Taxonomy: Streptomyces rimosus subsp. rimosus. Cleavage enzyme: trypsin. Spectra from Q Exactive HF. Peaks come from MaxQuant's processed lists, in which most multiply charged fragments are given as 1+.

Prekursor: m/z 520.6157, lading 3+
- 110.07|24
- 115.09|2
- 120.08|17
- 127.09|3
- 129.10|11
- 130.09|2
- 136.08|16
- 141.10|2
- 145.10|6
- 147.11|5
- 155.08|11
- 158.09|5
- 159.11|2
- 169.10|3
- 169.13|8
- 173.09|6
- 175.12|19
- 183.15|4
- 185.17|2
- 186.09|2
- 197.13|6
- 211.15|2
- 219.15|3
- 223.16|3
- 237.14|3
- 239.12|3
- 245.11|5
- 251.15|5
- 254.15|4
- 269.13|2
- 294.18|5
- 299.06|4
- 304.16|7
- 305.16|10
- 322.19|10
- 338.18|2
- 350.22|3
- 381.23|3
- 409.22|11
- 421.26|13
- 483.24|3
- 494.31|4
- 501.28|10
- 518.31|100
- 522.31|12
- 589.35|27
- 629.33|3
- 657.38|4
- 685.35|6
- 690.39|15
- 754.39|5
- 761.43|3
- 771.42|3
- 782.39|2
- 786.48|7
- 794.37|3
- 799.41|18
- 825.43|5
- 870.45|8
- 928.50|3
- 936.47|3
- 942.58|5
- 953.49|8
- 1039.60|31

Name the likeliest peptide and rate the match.
ATVHLYNATAPVFR 99%

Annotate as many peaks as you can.
110.07 = immonium H | 120.08 = immonium F | 136.08 = immonium Y | 141.10 = int(AP-CO) | 145.10 = a2 | 155.08 = b2-H2O | 158.09 = y1-NH3 | 169.10 = int(AP) | 169.13 = int(PV-CO) | 173.09 = b2 | 175.12 = y1 | 186.09 = int(NA) | 197.13 = int(PV) | 223.16 = int(HL-CO) | 237.14 = int(VH) | 251.15 = int(HL) | 254.15 = b3-H2O | 305.16 = y2-NH3 | 322.19 = y2 | 338.18 = int(TVH) | 350.22 = int(VHL) | 381.23 = a4 | 409.22 = b4 | 421.26 = y3 | 494.31 = a5 | 501.28 = y4-NH3 | 518.31 = y4 | 522.31 = b5 | 589.35 = y5 | 690.39 = y6 | 761.43 = y7 | 771.42 = a7 | 782.39 = b7-NH3 | 799.41 = b7 | 870.45 = b8 | 953.49 = b9-H2O

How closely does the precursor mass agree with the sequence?
Using the theoretical m/z of 520.6158, one obtains an error of -0.2 ppm.

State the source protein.
2-isopropylmalate synthase (leuA3, A0ABY3Z7C7), residues 149 to 162.

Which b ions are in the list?
b2, b4, b5, b7 and b8.

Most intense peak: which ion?
The m/z 518.31 peak is y4, meaning the last 4 residues (PVFR), charge 1+.